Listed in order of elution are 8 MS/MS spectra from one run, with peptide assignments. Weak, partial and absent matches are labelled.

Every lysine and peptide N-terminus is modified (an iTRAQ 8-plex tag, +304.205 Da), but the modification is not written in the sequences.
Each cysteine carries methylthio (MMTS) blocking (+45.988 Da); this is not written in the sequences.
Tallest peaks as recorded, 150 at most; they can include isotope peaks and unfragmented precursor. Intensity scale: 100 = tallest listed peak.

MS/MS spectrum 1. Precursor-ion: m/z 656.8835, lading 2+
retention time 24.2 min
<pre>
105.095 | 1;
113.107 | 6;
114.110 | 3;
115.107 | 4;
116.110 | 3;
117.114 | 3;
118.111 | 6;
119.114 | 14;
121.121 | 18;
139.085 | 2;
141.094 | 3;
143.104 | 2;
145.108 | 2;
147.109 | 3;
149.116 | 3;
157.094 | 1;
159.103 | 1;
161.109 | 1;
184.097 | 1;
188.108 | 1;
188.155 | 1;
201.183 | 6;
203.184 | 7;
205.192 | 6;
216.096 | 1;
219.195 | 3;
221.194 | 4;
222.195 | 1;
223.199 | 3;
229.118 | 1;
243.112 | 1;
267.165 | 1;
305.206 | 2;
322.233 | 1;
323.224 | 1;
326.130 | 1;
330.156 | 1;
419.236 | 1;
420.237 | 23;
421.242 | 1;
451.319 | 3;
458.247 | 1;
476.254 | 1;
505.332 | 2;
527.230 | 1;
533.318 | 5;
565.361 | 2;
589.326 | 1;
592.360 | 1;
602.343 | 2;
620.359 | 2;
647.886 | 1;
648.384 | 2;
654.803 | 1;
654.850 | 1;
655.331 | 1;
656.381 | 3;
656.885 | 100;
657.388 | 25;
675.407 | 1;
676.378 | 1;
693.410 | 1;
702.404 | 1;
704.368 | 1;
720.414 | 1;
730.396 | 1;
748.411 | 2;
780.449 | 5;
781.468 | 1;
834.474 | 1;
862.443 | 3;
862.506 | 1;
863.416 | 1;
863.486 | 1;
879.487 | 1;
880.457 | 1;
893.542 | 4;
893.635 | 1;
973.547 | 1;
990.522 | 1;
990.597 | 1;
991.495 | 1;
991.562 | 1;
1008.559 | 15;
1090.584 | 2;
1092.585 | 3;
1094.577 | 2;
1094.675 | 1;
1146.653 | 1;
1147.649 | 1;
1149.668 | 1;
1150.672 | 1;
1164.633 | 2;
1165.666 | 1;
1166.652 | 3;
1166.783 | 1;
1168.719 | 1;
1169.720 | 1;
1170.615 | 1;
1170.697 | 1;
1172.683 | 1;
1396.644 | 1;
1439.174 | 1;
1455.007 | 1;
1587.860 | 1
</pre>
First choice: no peptide assigned
Observed mass: 1311.752 Da

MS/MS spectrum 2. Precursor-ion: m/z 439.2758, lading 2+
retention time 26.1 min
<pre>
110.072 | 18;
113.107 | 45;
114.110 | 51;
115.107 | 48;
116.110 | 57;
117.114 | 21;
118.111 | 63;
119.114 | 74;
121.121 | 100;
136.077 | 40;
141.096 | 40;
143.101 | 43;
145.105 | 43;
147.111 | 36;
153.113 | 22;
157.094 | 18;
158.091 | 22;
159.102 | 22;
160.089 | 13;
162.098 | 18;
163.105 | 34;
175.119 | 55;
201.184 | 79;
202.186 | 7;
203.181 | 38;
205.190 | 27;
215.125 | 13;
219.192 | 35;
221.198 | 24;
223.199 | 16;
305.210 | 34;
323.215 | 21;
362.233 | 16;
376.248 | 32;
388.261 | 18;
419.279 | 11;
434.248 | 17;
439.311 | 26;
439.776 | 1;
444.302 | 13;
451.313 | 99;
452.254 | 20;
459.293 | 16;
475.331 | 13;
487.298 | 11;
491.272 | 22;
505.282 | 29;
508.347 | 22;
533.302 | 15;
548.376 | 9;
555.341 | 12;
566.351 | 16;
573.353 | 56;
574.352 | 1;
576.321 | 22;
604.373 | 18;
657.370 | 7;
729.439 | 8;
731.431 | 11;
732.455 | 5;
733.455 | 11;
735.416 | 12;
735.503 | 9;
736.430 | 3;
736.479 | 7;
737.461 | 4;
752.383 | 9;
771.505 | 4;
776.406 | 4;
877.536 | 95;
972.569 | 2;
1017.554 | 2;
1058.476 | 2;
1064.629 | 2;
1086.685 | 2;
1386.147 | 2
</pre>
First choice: no confident match
Observed mass: 876.537 Da

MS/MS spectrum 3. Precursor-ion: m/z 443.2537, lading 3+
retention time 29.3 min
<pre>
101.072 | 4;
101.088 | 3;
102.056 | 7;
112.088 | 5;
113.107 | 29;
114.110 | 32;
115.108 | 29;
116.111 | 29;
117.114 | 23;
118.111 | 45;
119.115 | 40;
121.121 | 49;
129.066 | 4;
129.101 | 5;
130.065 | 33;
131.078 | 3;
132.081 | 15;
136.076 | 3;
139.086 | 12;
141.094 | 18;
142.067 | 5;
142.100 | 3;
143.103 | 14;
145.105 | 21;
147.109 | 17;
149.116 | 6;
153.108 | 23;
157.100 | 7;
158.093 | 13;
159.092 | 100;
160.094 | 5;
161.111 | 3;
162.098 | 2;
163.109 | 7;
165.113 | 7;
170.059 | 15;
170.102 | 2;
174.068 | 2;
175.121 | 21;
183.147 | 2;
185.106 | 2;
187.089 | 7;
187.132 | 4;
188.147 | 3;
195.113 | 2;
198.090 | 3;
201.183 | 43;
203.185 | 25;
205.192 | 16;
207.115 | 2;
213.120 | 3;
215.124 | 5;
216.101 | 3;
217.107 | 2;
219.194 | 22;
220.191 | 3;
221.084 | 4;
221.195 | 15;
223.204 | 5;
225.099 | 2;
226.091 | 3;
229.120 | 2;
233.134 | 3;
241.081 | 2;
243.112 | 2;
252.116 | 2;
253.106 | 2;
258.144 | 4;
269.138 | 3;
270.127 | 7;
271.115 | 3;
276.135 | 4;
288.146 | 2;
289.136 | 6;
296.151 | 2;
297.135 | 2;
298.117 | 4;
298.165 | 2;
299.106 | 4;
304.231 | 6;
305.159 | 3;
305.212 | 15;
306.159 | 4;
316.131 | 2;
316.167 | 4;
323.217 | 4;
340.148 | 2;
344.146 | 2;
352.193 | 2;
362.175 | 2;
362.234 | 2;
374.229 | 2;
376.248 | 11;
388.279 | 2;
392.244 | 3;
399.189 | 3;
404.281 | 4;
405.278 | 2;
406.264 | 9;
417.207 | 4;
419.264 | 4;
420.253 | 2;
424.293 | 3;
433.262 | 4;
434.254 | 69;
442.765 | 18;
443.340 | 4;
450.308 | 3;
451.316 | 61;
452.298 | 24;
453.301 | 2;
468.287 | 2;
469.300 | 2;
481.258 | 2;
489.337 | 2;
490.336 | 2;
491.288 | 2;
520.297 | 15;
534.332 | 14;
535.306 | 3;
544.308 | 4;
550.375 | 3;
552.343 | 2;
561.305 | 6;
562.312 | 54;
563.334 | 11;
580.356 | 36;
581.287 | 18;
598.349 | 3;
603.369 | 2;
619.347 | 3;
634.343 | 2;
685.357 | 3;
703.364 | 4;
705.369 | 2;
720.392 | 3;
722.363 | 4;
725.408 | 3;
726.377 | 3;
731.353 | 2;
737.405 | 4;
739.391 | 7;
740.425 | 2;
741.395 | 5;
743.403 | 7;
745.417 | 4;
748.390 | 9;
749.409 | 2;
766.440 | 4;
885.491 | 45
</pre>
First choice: unidentified
Observed mass: 1326.739 Da

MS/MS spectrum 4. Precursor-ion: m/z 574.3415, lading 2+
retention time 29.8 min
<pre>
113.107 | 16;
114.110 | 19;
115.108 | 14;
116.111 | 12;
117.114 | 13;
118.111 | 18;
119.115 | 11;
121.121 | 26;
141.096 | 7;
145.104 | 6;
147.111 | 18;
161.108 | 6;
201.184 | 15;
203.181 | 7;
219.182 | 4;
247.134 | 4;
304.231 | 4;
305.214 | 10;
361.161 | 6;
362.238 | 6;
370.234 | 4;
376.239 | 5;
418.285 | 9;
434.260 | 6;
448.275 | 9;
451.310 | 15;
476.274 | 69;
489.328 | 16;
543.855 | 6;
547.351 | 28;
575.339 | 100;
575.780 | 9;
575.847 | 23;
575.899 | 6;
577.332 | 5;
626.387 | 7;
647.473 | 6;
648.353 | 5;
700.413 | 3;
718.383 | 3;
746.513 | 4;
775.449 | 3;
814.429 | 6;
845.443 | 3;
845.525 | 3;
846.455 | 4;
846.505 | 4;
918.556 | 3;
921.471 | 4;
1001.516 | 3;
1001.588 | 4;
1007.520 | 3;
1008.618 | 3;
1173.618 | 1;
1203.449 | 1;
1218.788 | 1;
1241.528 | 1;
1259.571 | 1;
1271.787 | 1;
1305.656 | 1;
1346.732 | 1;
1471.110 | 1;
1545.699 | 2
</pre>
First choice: none found
Observed mass: 1146.668 Da

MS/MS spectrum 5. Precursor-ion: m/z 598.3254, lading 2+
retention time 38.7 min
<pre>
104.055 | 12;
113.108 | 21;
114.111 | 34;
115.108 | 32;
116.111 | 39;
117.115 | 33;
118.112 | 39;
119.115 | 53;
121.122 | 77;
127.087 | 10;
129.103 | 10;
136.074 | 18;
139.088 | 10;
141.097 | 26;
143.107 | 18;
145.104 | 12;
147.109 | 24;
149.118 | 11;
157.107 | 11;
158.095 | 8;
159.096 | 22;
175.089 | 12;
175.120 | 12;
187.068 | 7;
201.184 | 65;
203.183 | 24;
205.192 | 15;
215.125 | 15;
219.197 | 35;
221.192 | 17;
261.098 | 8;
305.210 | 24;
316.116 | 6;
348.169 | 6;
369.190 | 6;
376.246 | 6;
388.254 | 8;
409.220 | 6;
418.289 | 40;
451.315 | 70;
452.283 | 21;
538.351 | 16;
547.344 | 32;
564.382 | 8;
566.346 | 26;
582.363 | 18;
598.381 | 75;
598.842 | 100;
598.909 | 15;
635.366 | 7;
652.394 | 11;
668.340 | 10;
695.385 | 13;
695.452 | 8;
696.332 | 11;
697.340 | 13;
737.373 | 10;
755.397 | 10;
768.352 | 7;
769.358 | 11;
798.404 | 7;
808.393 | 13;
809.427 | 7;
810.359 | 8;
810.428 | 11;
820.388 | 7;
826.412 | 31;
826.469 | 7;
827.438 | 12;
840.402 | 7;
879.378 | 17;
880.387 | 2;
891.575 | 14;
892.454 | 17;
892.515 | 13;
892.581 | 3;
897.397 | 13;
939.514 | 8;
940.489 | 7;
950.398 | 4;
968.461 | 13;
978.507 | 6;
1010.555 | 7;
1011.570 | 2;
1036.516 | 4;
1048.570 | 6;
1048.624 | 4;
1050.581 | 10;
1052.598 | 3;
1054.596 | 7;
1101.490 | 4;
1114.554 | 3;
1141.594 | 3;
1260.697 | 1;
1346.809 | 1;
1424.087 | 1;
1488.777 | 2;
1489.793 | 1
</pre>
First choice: no reliable match
Observed mass: 1194.636 Da

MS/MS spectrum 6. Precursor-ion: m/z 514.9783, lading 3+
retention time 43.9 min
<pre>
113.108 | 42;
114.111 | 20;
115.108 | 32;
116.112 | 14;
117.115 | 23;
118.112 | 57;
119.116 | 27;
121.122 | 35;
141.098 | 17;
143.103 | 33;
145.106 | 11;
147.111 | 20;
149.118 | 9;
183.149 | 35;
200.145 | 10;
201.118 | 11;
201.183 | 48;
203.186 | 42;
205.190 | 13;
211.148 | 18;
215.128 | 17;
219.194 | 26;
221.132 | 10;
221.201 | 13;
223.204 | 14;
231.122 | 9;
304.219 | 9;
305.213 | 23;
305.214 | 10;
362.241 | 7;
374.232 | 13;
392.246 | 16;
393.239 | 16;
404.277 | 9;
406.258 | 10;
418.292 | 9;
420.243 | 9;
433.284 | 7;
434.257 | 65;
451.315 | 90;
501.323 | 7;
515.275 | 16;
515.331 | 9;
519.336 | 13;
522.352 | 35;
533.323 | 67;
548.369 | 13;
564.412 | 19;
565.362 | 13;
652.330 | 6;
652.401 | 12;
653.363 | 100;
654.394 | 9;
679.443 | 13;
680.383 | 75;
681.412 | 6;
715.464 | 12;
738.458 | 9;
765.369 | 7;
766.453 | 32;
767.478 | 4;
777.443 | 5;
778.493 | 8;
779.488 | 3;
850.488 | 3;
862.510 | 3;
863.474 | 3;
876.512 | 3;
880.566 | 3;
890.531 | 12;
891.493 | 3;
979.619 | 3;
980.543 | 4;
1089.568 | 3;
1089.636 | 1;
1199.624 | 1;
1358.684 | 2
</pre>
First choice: EVFPIMAK (good)
From protein: Mannose-1-phosphate guanylyltransferase catalytic subunit beta (GMPPB, Q9Y5P6) | Protein's organism: Homo sapiens | Observed mass: 1541.913 Da | Order not shown by the fragments: none
Annotation: 113.108 -> reporter | 114.111 -> reporter | 115.108 -> reporter | 116.112 -> reporter | 117.115 -> reporter | 118.112 -> reporter | 119.116 -> reporter | 121.122 -> reporter | 305.213 -> tag ion | 406.258 -> a1 | 434.257 -> b1 | 451.315 -> y1 | 522.352 -> y2 | 533.323 -> b2 | 652.401 -> a3 | 680.383 -> b3 | 777.443 -> b4 | 890.531 -> b5

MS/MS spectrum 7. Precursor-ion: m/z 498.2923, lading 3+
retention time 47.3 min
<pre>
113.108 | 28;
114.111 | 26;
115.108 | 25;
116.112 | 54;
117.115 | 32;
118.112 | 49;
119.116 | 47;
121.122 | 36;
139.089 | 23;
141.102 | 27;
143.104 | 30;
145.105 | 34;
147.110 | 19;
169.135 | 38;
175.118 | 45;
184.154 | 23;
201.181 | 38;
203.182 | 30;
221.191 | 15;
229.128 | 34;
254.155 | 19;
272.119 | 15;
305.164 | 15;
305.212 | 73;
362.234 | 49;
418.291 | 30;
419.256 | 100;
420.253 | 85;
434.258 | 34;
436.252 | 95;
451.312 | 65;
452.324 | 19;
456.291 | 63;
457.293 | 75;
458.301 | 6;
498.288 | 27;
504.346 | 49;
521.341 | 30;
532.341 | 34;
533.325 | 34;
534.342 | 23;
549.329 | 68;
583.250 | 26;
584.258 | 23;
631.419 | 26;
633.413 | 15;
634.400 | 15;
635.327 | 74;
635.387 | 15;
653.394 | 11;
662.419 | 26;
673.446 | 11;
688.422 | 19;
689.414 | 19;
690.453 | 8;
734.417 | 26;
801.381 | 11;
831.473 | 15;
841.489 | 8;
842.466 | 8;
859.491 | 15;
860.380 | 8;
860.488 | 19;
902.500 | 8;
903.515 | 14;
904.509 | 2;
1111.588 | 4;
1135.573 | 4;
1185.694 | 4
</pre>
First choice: no peptide assigned
Observed mass: 1491.855 Da

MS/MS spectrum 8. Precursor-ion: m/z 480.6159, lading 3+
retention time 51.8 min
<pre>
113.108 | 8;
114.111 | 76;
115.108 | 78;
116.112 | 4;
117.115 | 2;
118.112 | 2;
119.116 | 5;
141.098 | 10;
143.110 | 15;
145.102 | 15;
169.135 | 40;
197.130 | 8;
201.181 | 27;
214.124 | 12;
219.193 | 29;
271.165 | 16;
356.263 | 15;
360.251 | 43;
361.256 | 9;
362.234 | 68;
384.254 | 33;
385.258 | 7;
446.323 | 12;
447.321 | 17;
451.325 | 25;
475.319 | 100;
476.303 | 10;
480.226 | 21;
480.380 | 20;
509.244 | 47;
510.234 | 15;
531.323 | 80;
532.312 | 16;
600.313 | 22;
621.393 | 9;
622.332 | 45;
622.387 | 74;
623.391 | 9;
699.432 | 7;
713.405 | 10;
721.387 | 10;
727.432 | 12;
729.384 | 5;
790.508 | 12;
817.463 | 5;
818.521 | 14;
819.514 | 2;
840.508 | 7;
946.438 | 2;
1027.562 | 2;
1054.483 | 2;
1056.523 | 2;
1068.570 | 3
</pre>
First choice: none found
Observed mass: 1438.826 Da

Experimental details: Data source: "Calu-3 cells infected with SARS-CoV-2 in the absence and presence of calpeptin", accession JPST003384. The origin of the sample is Homo sapiens. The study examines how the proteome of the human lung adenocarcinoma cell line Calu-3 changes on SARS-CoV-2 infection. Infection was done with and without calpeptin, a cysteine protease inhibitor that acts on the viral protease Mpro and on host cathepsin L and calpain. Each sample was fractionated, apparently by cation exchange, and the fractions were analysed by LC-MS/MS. Experimental condition: strain: Calu-3; material: cells. Enzymatic digestion was performed using trypsin. MS instrument: TripleTOF 5600.